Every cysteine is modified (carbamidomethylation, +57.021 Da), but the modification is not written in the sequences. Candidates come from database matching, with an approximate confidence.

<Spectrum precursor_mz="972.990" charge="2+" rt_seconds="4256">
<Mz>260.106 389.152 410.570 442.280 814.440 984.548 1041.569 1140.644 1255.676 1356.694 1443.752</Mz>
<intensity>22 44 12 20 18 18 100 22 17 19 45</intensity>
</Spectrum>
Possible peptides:
#1 MQELSTDVGGIAAETPGIR, confident
Mods: none
Chemical formula: C81H137N23O30S
Monoisotopic mass: 1943.9622 Da
Neutral mass: 1943.965 Da
Order taken from the database: M1-Q2, G10-I11, A12-T15, P16-R19
Fragment matches: {"260.106": "b2+", "389.152": "b3+", "442.280": "y4+", "814.440": "y8+", "984.548": "y10+", "1041.569": "y11+", "1140.644": "y12+", "1255.676": "y13+", "1356.694": "y14+", "1443.752": "y15+"}

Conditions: Sample organism: Microbacterium sp. The sample: strain: HG3. The enzyme used for digestion was trypsin. Data were collected on Q Exactive HF.